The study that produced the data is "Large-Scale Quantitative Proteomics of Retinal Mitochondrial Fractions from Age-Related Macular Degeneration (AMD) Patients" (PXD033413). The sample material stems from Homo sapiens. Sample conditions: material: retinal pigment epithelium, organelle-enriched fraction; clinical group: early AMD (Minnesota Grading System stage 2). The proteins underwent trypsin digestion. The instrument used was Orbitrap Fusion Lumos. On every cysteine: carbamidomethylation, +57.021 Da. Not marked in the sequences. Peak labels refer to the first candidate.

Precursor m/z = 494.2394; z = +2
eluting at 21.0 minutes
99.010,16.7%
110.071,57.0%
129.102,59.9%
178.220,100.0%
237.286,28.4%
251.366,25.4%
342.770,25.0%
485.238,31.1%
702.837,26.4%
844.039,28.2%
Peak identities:
485.24,y(4)
110.07,imm H
Proposed sequence: KGTESHLSE, 60%
Measured neutral mass: 986.464 Da